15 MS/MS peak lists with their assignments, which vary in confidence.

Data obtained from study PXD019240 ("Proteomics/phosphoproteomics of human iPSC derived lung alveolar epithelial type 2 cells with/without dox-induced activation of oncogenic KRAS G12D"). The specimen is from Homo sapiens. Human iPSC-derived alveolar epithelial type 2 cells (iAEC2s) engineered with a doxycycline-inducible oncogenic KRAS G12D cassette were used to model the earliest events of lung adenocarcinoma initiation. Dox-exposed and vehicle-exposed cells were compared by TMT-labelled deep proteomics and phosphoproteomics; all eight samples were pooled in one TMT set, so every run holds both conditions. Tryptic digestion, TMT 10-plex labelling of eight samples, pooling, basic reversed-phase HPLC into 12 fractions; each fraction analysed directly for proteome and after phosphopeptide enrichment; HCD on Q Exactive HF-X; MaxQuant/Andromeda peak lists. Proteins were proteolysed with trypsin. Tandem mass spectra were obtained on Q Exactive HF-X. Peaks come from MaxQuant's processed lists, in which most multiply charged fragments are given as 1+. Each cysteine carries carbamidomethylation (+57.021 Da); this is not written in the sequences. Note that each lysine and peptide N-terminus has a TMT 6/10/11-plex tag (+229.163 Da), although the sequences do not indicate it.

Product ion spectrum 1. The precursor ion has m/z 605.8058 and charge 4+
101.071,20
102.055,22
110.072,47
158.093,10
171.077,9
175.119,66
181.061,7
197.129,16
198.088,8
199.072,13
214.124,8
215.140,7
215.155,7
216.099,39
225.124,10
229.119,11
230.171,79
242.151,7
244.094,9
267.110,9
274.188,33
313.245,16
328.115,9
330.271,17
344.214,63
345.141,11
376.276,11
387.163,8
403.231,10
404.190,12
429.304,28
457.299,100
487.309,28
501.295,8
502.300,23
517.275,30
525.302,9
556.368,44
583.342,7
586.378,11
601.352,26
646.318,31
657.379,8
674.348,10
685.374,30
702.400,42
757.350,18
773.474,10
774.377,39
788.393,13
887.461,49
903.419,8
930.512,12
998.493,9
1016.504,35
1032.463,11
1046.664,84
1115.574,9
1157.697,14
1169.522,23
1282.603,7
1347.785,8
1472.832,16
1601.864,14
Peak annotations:
| m/z | ion |
|---|---|
| 101.071 | Imm-Q |
| 102.055 | Imm-E |
| 110.072 | Imm-H |
| 158.093 | y1-17 |
| 175.119 | y1 |
| 230.171 | whole tag |
| 274.188 | y2 |
| 344.214 | b1 |
| 403.231 | y3 |
| 429.304 | a2 |
| 457.299 | b2 |
| 502.300 | y4 |
| 556.368 | b3 |
| 674.348 | y6 |
| 788.393 | y7 |
| 903.419 | y8 |
| 1032.463 | y9 |
| 1169.522 | y10 |
| 1282.603 | y11 |
Top candidate: NIVQSTEHLHEDNGDVEVR
Posterior probability: 99%
Modified residues: only the fixed ones; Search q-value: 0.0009; Order not shown by the fragments: Q4-H8, G14-D15

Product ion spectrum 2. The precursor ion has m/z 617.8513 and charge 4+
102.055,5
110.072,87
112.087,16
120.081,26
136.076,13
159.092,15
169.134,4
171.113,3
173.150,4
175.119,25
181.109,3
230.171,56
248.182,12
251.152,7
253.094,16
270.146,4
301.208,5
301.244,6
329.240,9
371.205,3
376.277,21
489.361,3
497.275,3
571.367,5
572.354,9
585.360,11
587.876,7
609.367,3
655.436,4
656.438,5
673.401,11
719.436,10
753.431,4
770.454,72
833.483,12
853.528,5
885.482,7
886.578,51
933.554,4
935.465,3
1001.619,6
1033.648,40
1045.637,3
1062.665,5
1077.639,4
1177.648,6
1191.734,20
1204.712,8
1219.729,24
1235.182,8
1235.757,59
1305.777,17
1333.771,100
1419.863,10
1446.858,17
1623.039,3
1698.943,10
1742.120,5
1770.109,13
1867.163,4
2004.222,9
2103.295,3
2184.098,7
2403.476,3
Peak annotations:
| m/z | ion |
|---|---|
| 110.072 | Imm-H |
| 112.087 | Imm-R-17 |
| 120.081 | Imm-F |
| 159.092 | Imm-W |
| 175.119 | y1 |
| 230.171 | whole tag |
| 251.152 | internal LH |
| 253.094 | internal HD |
| 270.146 | internal PTA |
| 301.208 | b1 |
| 371.205 | y3-17 |
| 497.275 | internal PTALN |
| 572.354 | y5 |
| 673.401 | y6 |
| 753.431 | y7-17 |
| 770.454 | y7 |
| 885.482 | y8 |
| 886.578 | b4 |
| 1033.648 | b5 |
| 1191.734 | a6 |
| 1219.729 | b6 |
| 1305.777 | a7 |
| 1333.771 | b7 |
| 1446.858 | b8 |
| 1698.943 | b10 |
Top candidate: ALKDFWNLHDPTALNVR
Posterior probability: 99%
Modified residues: only the fixed ones; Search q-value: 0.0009; Order not shown by the fragments: L2-D4, A13-V16

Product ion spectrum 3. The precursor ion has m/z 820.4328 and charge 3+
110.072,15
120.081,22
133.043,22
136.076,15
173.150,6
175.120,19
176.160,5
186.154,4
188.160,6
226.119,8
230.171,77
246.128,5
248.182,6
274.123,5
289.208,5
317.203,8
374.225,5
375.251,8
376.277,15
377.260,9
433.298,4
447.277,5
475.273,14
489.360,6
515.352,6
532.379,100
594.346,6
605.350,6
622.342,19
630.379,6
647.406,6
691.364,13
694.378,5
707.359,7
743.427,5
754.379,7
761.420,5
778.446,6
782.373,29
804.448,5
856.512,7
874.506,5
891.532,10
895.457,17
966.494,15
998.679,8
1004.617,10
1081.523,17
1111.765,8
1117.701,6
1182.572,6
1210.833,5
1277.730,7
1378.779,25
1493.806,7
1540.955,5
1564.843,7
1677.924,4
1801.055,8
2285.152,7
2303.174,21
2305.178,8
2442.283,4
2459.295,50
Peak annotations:
| m/z | ion |
|---|---|
| 120.081 | Imm-F |
| 133.043 | Imm-C(cam) |
| 175.120 | y1 |
| 230.171 | whole tag |
| 246.128 | internal CL-28 |
| 274.123 | internal CL |
| 289.208 | a1 |
| 317.203 | b1 |
| 374.225 | b2 |
| 447.277 | a3 |
| 475.273 | b3 |
| 515.352 | y2-17 |
| 532.379 | y2 |
| 594.346 | a4 |
| 622.342 | b4 |
| 630.379 | y3-17 |
| 647.406 | y3 |
| 754.379 | a5 |
| 761.420 | y4-17 |
| 778.446 | y4 |
| 782.373 | b5 |
| 874.506 | y5-17 |
| 891.532 | y5 |
| 895.457 | b6 |
| 966.494 | b7 |
| 1004.617 | y6 |
| 1081.523 | b8 |
| 1117.701 | y7 |
| 1182.572 | b9 |
| 1277.730 | y8 |
| 1378.779 | y9 |
| 1493.806 | y10 |
| 1564.843 | y11 |
| 1677.924 | y12 |
| 2459.295 | parent |
Top candidate: SGTFCLADTCLLLMDKR
Posterior probability: 99%
Modified residues: only the fixed ones; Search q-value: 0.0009; Order not shown by the fragments: none

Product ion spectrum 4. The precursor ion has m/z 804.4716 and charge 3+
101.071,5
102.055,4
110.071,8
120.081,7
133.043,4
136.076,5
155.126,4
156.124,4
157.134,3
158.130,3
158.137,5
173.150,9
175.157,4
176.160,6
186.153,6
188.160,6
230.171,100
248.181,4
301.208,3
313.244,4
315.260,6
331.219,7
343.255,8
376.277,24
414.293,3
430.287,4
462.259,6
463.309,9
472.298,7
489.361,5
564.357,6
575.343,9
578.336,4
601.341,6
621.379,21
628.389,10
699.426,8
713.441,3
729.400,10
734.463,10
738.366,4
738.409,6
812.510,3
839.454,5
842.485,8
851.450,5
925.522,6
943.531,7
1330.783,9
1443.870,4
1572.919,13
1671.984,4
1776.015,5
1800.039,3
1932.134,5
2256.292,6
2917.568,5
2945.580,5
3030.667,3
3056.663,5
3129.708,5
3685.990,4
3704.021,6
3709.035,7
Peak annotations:
| m/z | ion |
|---|---|
| 101.071 | Imm-Q |
| 102.055 | Imm-E |
| 136.076 | Imm-Y |
| 230.171 | whole tag |
| 331.219 | b1 |
| 376.277 | y1 |
| 462.259 | b2 |
| 489.361 | y2 |
| 575.343 | b3 |
| 738.409 | b4 |
| 839.454 | b5 |
| 1932.134 | y12-18 |
Top candidate: TMLYTPQEMKQIIK
Posterior probability: 90%
Modified residues: only the fixed ones; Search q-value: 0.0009; Order not shown by the fragments: P6-I12

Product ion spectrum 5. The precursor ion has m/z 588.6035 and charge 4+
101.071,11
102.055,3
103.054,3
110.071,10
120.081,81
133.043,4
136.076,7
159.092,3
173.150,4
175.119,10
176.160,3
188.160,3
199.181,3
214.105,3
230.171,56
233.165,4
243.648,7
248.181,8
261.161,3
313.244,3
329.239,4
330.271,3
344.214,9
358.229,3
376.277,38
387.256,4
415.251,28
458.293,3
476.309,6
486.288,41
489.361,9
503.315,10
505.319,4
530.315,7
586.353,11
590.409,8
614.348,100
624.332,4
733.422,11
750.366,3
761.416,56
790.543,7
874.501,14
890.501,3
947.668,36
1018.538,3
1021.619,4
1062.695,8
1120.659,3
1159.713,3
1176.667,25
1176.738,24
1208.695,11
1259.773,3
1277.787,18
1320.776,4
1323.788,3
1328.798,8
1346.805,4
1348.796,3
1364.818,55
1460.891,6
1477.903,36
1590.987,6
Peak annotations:
| m/z | ion |
|---|---|
| 101.071 | Imm-Q |
| 120.081 | Imm-F |
| 230.171 | whole tag |
| 233.165 | internal FL-28 |
| 261.161 | internal FL |
| 344.214 | b1 |
| 376.277 | y1 |
| 387.256 | a2 |
| 415.251 | b2 |
| 458.293 | a3 |
| 486.288 | b3 |
| 489.361 | y2 |
| 586.353 | a4 |
| 590.409 | y3 |
| 614.348 | b4 |
| 733.422 | a5 |
| 761.416 | b5 |
| 874.501 | b6 |
| 947.668 | y4 |
| 1062.695 | y5 |
| 1159.713 | y6-17 |
| 1176.738 | y6 |
| 1259.773 | y7-18 |
| 1277.787 | y7 |
| 1346.805 | y8-18 |
| 1364.818 | y8 |
| 1477.903 | y9 |
| 1590.987 | y10 |
Top candidate: NAAQFLLSTNDKTIK
Posterior probability: 99%
Modified residues: only the fixed ones; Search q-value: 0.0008; Order not shown by the fragments: none

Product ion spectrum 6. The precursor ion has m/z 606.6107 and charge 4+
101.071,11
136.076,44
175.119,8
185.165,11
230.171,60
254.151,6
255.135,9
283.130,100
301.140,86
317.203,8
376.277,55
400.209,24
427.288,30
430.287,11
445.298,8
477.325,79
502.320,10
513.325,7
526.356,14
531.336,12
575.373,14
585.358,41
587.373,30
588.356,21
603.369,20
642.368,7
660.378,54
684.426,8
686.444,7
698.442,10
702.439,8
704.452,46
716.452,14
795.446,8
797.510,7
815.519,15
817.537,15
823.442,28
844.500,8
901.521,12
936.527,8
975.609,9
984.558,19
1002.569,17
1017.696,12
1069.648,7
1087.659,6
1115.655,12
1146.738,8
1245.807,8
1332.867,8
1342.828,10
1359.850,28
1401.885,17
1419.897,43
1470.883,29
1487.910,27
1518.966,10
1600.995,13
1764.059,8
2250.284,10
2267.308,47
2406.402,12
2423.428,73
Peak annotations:
| m/z | ion |
|---|---|
| 101.071 | Imm-Q |
| 136.076 | Imm-Y |
| 175.119 | y1 |
| 230.171 | whole tag |
| 317.203 | b1 |
| 430.287 | b2 |
| 513.325 | b3-18 |
| 531.336 | b3 |
| 642.368 | b4-18 |
| 660.378 | b4 |
| 795.446 | a5 |
| 823.442 | b5 |
| 936.527 | b6 |
| 1017.696 | y4 |
| 1146.738 | y5 |
| 1245.807 | y6 |
| 1342.828 | y7-17 |
| 1359.850 | y7 |
| 1470.883 | y8-17 |
| 1487.910 | y8 |
| 1600.995 | y9 |
| 1764.059 | y10 |
| 2423.428 | parent |
Top candidate: SLTEYLQNVEQKKR
Posterior probability: 99%
Modified residues: only the fixed ones; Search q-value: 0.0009; Order not shown by the fragments: Q11-K13

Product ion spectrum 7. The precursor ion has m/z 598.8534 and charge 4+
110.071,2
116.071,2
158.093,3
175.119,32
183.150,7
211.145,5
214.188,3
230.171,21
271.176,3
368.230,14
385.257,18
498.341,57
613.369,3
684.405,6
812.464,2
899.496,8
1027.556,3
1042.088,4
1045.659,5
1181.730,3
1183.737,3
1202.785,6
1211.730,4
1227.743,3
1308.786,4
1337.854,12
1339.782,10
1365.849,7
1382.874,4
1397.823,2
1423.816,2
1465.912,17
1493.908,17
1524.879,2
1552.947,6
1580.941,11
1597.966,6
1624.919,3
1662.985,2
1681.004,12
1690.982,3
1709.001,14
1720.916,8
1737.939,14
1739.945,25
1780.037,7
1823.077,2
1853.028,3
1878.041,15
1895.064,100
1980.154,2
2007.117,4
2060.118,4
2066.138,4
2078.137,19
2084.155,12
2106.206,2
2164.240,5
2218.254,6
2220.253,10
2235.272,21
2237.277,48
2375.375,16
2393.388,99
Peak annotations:
| m/z | ion |
|---|---|
| 158.093 | y1-17 |
| 175.119 | y1 |
| 183.150 | internal IP-28 |
| 211.145 | internal IP |
| 230.171 | whole tag |
| 271.176 | y2-17 |
| 368.230 | y3-17 |
| 385.257 | y3 |
| 498.341 | y4 |
| 613.369 | y5 |
| 684.405 | y6 |
| 812.464 | y7 |
| 899.496 | y8 |
| 1027.556 | y9 |
| 1202.785 | b5 |
| 1337.854 | a6 |
| 1365.849 | b6 |
| 1465.912 | a7 |
| 1493.908 | b7 |
| 1552.947 | a8 |
| 1580.941 | b8 |
| 1681.004 | a9 |
| 1690.982 | b9-18 |
| 1709.001 | b9 |
| 1780.037 | b10 |
| 1878.041 | b11-17 |
| 1895.064 | b11 |
| 2106.206 | y14 |
Top candidate: GSKKNYQSQADIPIR
Posterior probability: 99%
Modified residues: only the fixed ones; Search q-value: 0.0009; Order not shown by the fragments: S2-N5, P13-I14

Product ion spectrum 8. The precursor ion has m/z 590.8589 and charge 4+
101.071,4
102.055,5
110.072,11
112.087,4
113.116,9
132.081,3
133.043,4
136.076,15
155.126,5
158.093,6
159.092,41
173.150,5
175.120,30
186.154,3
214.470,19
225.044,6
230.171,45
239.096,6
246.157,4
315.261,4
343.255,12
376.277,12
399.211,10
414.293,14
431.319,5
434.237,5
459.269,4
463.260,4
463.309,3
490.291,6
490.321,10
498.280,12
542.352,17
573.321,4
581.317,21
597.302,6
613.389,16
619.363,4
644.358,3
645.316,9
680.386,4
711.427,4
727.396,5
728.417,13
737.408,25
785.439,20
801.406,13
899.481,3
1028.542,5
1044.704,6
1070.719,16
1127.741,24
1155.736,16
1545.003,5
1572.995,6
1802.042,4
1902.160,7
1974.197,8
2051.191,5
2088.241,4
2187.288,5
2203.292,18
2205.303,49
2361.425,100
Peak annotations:
| m/z | ion |
|---|---|
| 102.055 | Imm-E |
| 112.087 | Imm-R-17 |
| 158.093 | y1-17 |
| 175.120 | y1 |
| 230.171 | whole tag |
| 459.269 | y4 |
| 1545.003 | a8 |
| 1572.995 | b8 |
| 1902.160 | b11 |
Top candidate: SLKIKGEELSEANVR
Posterior probability: 60%

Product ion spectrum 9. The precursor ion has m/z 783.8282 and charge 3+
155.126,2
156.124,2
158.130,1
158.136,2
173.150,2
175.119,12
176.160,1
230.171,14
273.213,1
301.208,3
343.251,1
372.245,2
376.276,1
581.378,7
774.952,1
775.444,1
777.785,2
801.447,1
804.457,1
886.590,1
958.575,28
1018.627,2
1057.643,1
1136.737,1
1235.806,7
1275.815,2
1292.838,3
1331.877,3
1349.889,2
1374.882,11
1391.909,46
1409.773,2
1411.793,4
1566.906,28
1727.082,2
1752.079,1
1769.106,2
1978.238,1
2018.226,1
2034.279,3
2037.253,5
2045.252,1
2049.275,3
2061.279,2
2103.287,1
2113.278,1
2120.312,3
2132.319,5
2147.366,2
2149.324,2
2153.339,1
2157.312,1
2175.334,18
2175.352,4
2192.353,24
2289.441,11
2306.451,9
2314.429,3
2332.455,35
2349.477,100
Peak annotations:
| m/z | ion |
|---|---|
| 175.119 | y1 |
| 230.171 | whole tag |
| 273.213 | a1 |
| 301.208 | b1 |
| 372.245 | b2 |
| 581.378 | y5 |
| 958.575 | b6 |
| 1057.643 | b7 |
| 1275.815 | y9-17 |
| 1292.838 | y9 |
| 1374.882 | y10-17 |
| 1391.909 | y10 |
| 1752.079 | b11-17 |
| 1769.106 | b11 |
| 1978.238 | y14 |
| 2045.252 | b14-17 |
| 2049.275 | y15 |
| 2147.366 | a15 |
| 2175.352 | b15 |
| 2349.477 | parent |
Top candidate: AAGKGDVPTKRPPVLR
Posterior probability: 90%
Modified residues: only the fixed ones; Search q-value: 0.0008; Order not shown by the fragments: G3-D6, P8-R11, P12-L15

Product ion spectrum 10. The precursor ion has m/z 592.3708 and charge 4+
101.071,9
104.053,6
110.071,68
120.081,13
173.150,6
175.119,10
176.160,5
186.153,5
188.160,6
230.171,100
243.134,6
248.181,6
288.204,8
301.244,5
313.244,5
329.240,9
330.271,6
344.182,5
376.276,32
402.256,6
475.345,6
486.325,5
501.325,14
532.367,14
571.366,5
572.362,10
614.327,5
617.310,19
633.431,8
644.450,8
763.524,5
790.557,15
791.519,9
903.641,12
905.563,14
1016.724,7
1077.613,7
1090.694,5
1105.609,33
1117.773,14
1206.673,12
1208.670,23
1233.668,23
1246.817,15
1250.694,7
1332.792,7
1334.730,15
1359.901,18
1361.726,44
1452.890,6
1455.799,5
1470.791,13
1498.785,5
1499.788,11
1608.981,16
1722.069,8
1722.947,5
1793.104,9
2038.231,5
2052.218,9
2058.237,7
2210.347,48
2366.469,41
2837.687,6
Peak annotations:
| m/z | ion |
|---|---|
| 230.171 | whole tag |
| 301.244 | a1 |
| 329.240 | b1 |
| 376.276 | y1 |
| 1793.104 | y8-18 |
| 2038.231 | y10 |
| 2366.469 | parent |
Top candidate: VINEEYKIWKK
Posterior probability: 50%
Alternatives: GHAVGDIPGVRFKVVK (confidence 5%)

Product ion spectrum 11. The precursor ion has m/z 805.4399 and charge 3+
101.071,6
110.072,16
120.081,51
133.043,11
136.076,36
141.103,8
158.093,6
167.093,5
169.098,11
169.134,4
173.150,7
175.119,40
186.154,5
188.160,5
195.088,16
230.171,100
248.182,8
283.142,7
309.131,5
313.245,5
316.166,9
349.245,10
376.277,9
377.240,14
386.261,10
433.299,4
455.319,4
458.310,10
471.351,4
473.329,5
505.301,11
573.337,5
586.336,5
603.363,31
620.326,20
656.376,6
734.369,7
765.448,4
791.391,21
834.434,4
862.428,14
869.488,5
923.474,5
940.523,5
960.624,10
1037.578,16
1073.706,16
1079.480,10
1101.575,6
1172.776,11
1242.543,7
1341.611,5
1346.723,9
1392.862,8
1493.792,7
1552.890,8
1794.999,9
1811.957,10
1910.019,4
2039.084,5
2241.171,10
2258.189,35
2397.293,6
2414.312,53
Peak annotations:
| m/z | ion |
|---|---|
| 101.071 | Imm-Q |
| 120.081 | Imm-F |
| 133.043 | Imm-C(cam) |
| 136.076 | Imm-Y |
| 141.103 | internal PA-28 |
| 158.093 | y1-17 |
| 169.098 | internal PA |
| 175.119 | y1 |
| 230.171 | whole tag |
| 316.166 | internal PAF |
| 349.245 | a1 |
| 377.240 | b1 |
| 455.319 | internal KP |
| 471.351 | internal LK |
| 505.301 | b2 |
| 586.336 | y5-17 |
| 603.363 | y5 |
| 620.326 | b3 |
| 734.369 | b4 |
| 791.391 | b5 |
| 834.434 | a6 |
| 862.428 | b6 |
| 960.624 | y6 |
| 1073.706 | y7 |
| 1079.480 | b8 |
| 1172.776 | y8 |
| 1242.543 | b9 |
| 1341.611 | b10 |
| 1392.862 | y10 |
| 1552.890 | y11 |
| 1794.999 | y14 |
| 1811.957 | b12 |
| 1910.019 | y15 |
| 2414.312 | parent |
Top candidate: FQDNGACGYVLKPAFLR
Posterior probability: 99%
Modified residues: only the fixed ones; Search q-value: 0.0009; Order not shown by the fragments: P13-L16

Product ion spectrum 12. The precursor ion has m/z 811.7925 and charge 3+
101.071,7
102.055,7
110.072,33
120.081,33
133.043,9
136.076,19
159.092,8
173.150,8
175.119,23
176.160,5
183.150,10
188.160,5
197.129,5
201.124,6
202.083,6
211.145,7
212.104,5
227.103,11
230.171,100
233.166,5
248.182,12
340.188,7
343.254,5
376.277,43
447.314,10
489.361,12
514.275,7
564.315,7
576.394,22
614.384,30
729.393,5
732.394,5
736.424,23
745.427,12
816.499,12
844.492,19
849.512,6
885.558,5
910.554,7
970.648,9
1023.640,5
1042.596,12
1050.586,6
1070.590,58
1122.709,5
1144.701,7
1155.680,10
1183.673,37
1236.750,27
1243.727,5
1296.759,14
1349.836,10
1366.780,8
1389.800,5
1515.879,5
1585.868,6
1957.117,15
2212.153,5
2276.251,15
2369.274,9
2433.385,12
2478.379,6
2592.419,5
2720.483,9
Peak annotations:
| m/z | ion |
|---|---|
| 102.055 | Imm-E |
| 133.043 | Imm-C(cam) |
| 230.171 | whole tag |
| 340.188 | internal PEL |
| 376.277 | y1 |
| 489.361 | y2 |
| 576.394 | y3 |
| 614.384 | b3 |
| 736.424 | y4 |
| 745.427 | b4 |
| 816.499 | a5 |
| 844.492 | b5 |
| 849.512 | y5 |
| 1042.596 | a7 |
| 1050.586 | y7 |
| 1070.590 | b7 |
| 1155.680 | a8 |
| 1183.673 | b8 |
| 1296.759 | b9 |
Top candidate: RIDMVPELLSSNLCSLK
Posterior probability: 99%
Modified residues: only the fixed ones; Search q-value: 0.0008; Order not shown by the fragments: R1-D3, P6-E7, S11-N12

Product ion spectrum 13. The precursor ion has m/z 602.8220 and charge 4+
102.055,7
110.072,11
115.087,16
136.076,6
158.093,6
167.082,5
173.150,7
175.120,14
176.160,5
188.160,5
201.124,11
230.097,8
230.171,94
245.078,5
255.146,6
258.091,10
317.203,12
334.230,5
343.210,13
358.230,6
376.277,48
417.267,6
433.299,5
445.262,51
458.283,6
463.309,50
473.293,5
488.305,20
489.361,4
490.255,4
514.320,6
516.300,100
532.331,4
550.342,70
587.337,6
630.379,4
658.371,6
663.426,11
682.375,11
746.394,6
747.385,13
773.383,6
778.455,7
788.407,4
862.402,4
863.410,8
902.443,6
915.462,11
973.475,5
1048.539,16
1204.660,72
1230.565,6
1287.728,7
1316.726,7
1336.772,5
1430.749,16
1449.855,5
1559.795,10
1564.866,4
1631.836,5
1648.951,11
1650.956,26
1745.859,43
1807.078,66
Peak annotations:
| m/z | ion |
|---|---|
| 102.055 | Imm-E |
| 201.124 | internal LS |
| 230.097 | internal PC-28 |
| 230.171 | whole tag |
| 245.078 | internal DE |
| 258.091 | internal PC |
| 317.203 | b1 |
| 376.277 | y1 |
| 417.267 | a2 |
| 445.262 | b2 |
| 463.309 | y2 |
| 473.293 | internal KD |
| 488.305 | a3 |
| 516.300 | b3 |
| 532.331 | y3-18 |
| 550.342 | y3 |
| 587.337 | internal NKD |
| 658.371 | b8^2+ |
| 663.426 | y4 |
| 773.383 | b5 |
| 778.455 | y5 |
| 915.462 | internal PCANKD |
| 1430.749 | b9 |
| 1559.795 | b10 |
| 1564.866 | y10 |
| 1745.859 | b12 |
Top candidate: SQAPCANKDEADLSSK
Posterior probability: 99%
Modified residues: only the fixed ones; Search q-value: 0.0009; Order not shown by the fragments: P4-C5, N7-K8

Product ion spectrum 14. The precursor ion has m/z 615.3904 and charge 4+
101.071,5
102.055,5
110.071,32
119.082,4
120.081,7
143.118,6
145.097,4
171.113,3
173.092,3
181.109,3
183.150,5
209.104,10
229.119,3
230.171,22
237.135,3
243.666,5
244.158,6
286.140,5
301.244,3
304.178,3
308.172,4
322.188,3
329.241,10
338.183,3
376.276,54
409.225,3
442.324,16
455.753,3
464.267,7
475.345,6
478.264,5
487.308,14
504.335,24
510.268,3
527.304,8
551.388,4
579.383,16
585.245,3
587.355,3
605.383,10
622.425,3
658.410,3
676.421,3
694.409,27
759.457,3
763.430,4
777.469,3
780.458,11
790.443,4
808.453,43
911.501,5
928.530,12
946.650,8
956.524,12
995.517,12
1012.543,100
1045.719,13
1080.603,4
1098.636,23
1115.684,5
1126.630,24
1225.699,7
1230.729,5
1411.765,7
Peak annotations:
| m/z | ion |
|---|---|
| 120.081 | Imm-F |
| 230.171 | whole tag |
| 376.276 | y1 |
| 475.345 | y2 |
| 946.650 | b4 |
| 1045.719 | b5 |
Top candidate: KIVFVPGCSIPLTIVK
Posterior probability: 90%
Modified residues: only the fixed ones; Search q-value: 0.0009; Order not shown by the fragments: K1-F4, P6-I14

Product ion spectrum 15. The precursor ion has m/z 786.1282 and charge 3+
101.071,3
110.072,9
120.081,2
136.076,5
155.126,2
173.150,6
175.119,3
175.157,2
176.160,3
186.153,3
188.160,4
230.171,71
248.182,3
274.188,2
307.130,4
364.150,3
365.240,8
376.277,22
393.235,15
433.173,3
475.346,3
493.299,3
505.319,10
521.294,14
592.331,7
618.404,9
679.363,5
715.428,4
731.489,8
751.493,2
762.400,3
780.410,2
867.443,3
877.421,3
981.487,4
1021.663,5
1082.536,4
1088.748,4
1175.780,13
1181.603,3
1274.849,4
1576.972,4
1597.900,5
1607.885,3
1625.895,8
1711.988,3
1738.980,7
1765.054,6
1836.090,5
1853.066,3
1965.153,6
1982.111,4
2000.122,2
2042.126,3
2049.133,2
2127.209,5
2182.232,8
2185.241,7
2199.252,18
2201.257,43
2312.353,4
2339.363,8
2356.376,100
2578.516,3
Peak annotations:
| m/z | ion |
|---|---|
| 101.071 | Imm-Q |
| 136.076 | Imm-Y |
| 230.171 | whole tag |
| 365.240 | a1 |
| 376.277 | y1 |
| 393.235 | b1 |
| 493.299 | a2 |
| 505.319 | y2 |
| 521.294 | b2 |
| 592.331 | b3 |
| 618.404 | y3 |
| 679.363 | b4 |
| 731.489 | y4 |
| 762.400 | b5-18 |
| 780.410 | b5 |
| 867.443 | b6 |
| 981.487 | b7 |
| 1082.536 | b8 |
| 1088.748 | y5 |
| 1175.780 | y6 |
| 1181.603 | b9 |
| 1274.849 | y7 |
| 1576.972 | y10 |
| 1597.900 | a11 |
| 1607.885 | b11-18 |
| 1625.895 | b11 |
| 1738.980 | b12 |
| 1765.054 | y12 |
| 1836.090 | y13 |
| 2356.376 | parent |
Top candidate: YQASTSNTVSKLLEK
Posterior probability: 99%
Modified residues: only the fixed ones; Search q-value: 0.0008; Order not shown by the fragments: none